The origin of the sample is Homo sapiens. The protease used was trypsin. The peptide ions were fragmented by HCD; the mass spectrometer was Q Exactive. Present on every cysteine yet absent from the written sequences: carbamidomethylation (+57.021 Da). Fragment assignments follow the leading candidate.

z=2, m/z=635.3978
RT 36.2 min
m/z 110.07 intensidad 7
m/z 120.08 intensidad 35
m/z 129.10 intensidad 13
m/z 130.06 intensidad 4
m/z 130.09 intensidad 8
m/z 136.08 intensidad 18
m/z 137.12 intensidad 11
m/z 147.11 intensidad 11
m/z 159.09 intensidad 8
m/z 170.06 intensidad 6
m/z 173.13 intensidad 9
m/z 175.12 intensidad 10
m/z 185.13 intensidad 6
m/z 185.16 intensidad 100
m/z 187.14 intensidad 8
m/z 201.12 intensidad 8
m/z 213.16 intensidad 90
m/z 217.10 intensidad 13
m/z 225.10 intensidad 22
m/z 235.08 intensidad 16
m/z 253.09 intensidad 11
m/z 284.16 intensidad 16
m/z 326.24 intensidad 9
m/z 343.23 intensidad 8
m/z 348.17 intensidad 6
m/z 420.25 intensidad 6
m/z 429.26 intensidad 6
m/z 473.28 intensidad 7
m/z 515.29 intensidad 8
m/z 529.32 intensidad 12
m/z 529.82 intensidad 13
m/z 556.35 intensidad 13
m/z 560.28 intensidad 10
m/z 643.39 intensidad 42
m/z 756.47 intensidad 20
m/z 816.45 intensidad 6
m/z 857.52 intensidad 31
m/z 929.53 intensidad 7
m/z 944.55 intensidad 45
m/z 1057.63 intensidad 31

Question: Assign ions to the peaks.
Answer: 147.11: y1 +K, 343.23: y3 +PV, 556.35: y5 +GR, 643.39: y6 +S, 756.47: y7 +L, 857.52: y8 +T, 429.26: y8++, 944.55: y9 +S, 1057.63: y10 +L, 529.32: y10++, 213.16: b2 +LV, 326.24: b3 +L, 129.10: y1-H2O, 130.09: y1-NH3, 420.25: y8-H2O++, 185.16: a2, 173.13: internal-LS-CO, 201.12: internal-LS, 529.82: y10++ iso1

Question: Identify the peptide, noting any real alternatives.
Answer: LVLSTLSGRPVK
Est. probability: 99%
Close rivals: none

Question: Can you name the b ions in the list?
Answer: b2 and b3.

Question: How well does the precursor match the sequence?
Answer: theoretical_mz=635.3981; error=-0.5 ppm.